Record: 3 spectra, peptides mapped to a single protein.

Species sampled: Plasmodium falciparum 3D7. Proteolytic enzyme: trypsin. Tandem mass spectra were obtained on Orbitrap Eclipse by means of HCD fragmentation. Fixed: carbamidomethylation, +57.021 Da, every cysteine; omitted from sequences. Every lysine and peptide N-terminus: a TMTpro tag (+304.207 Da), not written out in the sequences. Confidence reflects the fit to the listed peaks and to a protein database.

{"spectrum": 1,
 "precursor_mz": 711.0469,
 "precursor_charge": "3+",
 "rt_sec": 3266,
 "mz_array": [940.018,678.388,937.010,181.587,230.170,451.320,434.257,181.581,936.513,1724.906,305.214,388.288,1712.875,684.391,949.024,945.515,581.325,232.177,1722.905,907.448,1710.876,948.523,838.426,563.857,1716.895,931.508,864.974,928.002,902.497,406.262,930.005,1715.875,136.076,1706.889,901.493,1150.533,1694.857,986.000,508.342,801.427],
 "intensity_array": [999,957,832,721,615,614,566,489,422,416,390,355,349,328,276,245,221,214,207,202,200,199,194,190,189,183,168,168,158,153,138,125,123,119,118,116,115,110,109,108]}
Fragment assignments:
ion	m/z
whole tag	305.214
a1	406.262
b1	434.257
y1	451.320
y4 2+	563.857
b2	581.325
precursor-H3PO4 3+	678.388
b4	838.426
b5-H3PO4	907.448
b7-H3PO4	1150.533
Top candidate: EFEQS[Phospho]NEKK (prob. 99%)

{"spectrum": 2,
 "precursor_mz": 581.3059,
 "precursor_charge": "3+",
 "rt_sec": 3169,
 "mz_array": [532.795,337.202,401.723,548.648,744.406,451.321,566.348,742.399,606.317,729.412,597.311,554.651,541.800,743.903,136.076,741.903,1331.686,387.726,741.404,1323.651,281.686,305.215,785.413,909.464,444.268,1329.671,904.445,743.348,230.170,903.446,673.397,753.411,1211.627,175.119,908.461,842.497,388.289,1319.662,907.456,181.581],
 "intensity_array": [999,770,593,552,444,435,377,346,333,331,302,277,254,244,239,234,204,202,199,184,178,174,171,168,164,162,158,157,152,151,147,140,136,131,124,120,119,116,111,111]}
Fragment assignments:
ion	m/z
imm Y	136.076
whole tag	305.215
b3-H3PO4 2+	337.202
b4-H3PO4 2+	401.723
y1	451.321
precursor-H3PO4 3+	548.648
y2	566.348
b7-H3PO4 2+	597.311
b3-H3PO4	673.397
y3	729.412
y4	842.497
Top candidate: RET[Phospho]ELYDK (prob. 99%)

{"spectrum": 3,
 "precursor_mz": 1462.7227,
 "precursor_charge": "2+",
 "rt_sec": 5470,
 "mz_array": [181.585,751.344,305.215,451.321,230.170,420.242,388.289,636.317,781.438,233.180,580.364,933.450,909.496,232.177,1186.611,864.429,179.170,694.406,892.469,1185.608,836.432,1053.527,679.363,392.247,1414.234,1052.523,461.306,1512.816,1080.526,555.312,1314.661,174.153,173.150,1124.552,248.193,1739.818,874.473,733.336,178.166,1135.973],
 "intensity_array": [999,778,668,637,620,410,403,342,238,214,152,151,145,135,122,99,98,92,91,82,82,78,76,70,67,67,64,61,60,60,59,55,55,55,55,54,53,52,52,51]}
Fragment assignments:
ion	m/z
whole tag	305.215
a1	392.247
b1	420.242
y1	451.321
y2	580.364
b3	636.317
y3	694.406
b4-H2O	733.336
b4	751.344
y4	781.438
a5	836.432
b5	864.429
y5-NH3	892.469
y5	909.496
b6-H3PO4	933.450
b7-H3PO4	1080.526
y7	1185.608
y8	1314.661
b8-H3PO4	1512.816
Top candidate: DTDDIS[Phospho]FKEFEQSNEK (prob. 99%)

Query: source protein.
Protein CINCH (PF3D7_0407800, Q9U0K8).